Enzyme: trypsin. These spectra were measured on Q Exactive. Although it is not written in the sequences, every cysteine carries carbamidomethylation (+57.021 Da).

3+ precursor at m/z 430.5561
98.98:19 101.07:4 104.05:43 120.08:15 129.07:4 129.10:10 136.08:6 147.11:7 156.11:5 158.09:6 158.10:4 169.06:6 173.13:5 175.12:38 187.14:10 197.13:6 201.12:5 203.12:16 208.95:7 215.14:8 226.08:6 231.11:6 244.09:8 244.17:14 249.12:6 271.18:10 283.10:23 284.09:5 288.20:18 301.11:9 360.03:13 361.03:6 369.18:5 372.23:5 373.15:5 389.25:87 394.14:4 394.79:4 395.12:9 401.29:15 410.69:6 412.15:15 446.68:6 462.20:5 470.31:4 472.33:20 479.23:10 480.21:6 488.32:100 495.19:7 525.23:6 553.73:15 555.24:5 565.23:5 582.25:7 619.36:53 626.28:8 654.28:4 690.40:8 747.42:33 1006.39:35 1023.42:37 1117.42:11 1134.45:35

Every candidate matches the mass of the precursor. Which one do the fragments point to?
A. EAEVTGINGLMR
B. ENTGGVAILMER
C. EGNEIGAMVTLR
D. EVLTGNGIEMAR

C, i.e. EGNEIGAMVTLR. Count the b and y ions that match: 1 for A, 2 for B, 8 for C and 1 for D.

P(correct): 99%
Fragment annotation: 101.07 internal GA-CO, 104.05 immonium M, 129.07 internal GA, 158.09 y1-NH3, 169.06 b2-H2O, 173.13 internal VT-CO, 175.12 y1, 187.14 internal TL-CO, 197.13 internal TL-H2O, 201.12 internal VT, 203.12 internal MV-CO, 215.14 internal TL, 226.08 internal NE-H2O, 231.11 internal MV, 244.09 internal NE, 271.18 y2-NH3, 283.10 b3-H2O, 284.09 b3-NH3, 288.20 y2, 301.11 b3, 372.23 y3-NH3, 389.25 y3, 412.15 b4-H2O, 470.31 y4-H2O, 488.32 y4, 525.23 b5-H2O, 582.25 b6-H2O, 619.36 y5, 654.28 b7-NH3, 690.40 y6, 747.42 y7